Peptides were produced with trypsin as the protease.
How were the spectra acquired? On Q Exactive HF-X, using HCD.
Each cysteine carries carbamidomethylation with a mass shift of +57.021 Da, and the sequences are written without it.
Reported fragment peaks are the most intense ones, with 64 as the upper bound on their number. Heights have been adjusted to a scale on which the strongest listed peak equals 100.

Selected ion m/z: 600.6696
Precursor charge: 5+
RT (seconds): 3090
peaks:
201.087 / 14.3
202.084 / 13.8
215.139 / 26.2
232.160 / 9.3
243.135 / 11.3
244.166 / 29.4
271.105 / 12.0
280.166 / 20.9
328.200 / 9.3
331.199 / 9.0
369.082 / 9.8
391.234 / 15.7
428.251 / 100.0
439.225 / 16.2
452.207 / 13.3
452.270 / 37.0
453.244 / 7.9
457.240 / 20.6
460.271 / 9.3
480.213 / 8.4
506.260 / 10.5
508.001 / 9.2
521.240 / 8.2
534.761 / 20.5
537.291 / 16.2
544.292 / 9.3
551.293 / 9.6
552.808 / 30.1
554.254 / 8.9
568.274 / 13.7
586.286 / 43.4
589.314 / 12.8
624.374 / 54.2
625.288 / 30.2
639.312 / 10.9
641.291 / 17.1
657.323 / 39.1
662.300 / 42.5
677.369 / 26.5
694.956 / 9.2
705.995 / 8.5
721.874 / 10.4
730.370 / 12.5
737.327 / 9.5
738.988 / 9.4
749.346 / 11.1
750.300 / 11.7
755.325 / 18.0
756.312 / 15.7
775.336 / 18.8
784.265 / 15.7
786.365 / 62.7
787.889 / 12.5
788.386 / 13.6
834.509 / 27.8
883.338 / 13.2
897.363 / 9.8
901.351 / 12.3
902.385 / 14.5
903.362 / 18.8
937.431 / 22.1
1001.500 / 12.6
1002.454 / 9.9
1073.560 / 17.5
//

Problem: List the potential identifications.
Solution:
1) KGAAEEAELEDS(ph)DDEEKPVKQDDFPK, 99%

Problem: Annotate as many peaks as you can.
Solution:
244.166  y2
391.234  y3
506.260  y4
749.346  y6
439.225  y7 2+
1073.560  y9
537.291  y9 2+
730.370  y12 2+
787.889  y13 2+
328.200  b4
457.240  b5
586.286  b6
657.323  b7
786.365  b8
721.874  y12-NH3 2+
937.431  y16-H3PO4 2+
568.274  b6-H2O
639.312  b7-H2O
788.386  y13 2+ iso1

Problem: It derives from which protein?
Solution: Tuftelin-interacting protein 11 (TFIP11, Q9UBB9), residues 87 to 112.

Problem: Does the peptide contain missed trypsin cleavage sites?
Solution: 2 skipped, after K1 and K20.

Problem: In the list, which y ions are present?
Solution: y2, y3, y4, y6, y7, y9, y12 and y13.

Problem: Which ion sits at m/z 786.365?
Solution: mz=786.365; ion=b8; description=the first 8 residues (KGAAEEAE), charge 1+